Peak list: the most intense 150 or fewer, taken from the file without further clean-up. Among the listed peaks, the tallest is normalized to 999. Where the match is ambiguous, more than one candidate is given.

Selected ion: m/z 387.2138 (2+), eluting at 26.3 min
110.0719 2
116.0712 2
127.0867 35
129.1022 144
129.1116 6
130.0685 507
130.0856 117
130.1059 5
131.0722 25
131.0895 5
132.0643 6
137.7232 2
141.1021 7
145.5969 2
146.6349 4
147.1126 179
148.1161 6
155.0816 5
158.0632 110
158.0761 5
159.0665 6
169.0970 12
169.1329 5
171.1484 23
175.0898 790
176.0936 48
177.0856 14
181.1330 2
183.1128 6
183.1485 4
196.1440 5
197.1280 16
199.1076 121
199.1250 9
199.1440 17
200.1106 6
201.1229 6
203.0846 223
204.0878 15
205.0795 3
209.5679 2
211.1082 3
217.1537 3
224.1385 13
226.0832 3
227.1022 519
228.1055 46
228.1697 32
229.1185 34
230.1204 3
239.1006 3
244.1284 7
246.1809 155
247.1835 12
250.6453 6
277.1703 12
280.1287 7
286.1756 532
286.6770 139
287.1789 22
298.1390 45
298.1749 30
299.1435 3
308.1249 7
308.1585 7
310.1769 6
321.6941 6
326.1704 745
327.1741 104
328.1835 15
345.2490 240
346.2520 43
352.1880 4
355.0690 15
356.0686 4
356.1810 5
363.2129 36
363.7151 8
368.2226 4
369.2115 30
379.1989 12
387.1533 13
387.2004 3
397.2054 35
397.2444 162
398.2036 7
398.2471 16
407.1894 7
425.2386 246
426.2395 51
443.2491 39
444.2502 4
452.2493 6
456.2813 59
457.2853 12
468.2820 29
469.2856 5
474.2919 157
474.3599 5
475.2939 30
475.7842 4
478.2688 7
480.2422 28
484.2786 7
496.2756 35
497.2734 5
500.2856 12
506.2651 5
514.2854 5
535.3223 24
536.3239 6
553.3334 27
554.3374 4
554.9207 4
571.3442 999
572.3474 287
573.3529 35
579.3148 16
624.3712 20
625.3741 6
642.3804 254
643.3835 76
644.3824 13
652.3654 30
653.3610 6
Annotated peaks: 571.3442: y5, 175.0898: a2, 326.1704: internal-PEV, 286.1756: y5^2+, 227.1022: internal-PE, 572.3474: y5 isotope, 642.3804: y6, 425.2386: internal-PEVV, 345.2490: y3, 203.0846: b2, 147.1126: y1, 474.2919: y4, 246.1809: y2, 129.1022: y1-18, 286.6770: y5^2+ isotope, 199.1076: internal-PE-28, 130.0856: y1-17, 327.1741: internal-PEV isotope, 643.3835: y6 isotope, 456.2813: y4-18, 426.2395: internal-PEVV isotope, 176.0936: a2 isotope, 228.1055: internal-PE isotope, 298.1390: internal-APE, 346.2520: y3 isotope, 573.3529: y5 2nd isotope, 397.2054: internal-APEV, 229.1185: internal-EV, 228.1697: y2-18, 475.2939: y4 isotope, 553.3334: y5-18, 171.1484: internal-VV-28, 287.1789: y5^2+ 2nd isotope, 624.3712: y6-18, 199.1440: internal-VV, 328.1835: internal-EVV, 204.0878: b2 isotope, 644.3824: y6 2nd isotope, 247.1835: y2 isotope, 169.0970: internal-AP, 457.2853: y4-18 isotope, 277.1703: y5-18^2+, 308.1585: internal-PEV-18, 280.1287: internal-APE-18, 141.1021: internal-AP-28, 310.1769: internal-EVV-18, 201.1229: internal-EV-28, 321.6941: y6^2+, 625.3741: y6-18 isotope, 200.1106: internal-PE-28 isotope, 148.1161: y1 isotope, 131.0895: y1-17 isotope, 554.3374: y5-18 isotope, 211.1082: internal-EV-18, 299.1435: internal-APE isotope, 230.1204: internal-EV isotope
Call: MAPEVVK (confidence 0.99)
Chemical formula: C34H60N8O10S | Monoisotopic mass: 772.4153 Da | Backbone bonds with an ion: 6 of 6

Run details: Organism: Homo sapiens. The technique used to fragment the peptides was HCD.